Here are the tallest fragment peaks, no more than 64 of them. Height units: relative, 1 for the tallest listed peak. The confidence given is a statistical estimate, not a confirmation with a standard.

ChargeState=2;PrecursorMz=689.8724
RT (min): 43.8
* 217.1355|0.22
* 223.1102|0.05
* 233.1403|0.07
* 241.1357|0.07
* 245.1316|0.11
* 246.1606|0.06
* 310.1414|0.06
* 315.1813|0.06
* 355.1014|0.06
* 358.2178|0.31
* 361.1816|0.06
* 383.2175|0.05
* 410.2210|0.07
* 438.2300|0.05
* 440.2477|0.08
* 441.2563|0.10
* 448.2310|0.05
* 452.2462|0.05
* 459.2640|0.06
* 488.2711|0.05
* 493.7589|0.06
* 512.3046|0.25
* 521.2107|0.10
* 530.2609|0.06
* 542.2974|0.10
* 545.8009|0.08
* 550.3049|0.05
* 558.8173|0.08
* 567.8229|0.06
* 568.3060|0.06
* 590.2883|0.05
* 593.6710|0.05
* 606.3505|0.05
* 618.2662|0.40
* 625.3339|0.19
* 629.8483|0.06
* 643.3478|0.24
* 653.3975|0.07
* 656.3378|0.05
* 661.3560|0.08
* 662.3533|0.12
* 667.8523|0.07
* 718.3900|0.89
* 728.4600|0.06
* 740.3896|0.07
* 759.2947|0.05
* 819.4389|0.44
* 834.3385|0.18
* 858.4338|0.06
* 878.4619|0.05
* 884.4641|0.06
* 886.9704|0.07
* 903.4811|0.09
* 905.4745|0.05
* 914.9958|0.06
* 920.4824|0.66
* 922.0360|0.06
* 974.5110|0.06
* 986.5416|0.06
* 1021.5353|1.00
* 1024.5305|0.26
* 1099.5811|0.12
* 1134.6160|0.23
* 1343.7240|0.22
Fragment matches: 361.18 (y3 +EGR), 718.39 (y6 +PFI), 819.44 (y7 +T), 410.22 (y7++), 920.48 (y8 +T), 1021.54 (y9 +T), 1134.62 (y10 +I), 245.13 (b2 +ML), 358.22 (b3 +I), 459.26 (b4 +T), 661.36 (b6 +TT), 905.47 (b8 +PF), 441.26 (b4-H2O), 542.30 (b5-H2O), 643.35 (b6-H2O), 740.39 (b7-H2O), 217.14 (a2)
Suggested sequence: MLITTTPFIEGR, probability 0.99
Mods: none
Formula: C62H103N15O18S
Calculated monoisotopic mass: 1377.7326 Da
Mass error: -1.7 ppm
Explained intensity: 53%
Backbone bonds with an ion: 7 of 11
From protein: UPF0145 protein CCNA_02462 (CCNA_02462, B8GZD8)

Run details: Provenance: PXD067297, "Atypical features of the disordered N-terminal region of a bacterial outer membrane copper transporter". In terms of species, the sample is from Caulobacter vibrioides NA1000. Recorded for this sample: strain: NA1000; medium: PYE. The protease here was trypsin. The measurements were made on timsTOF Pro.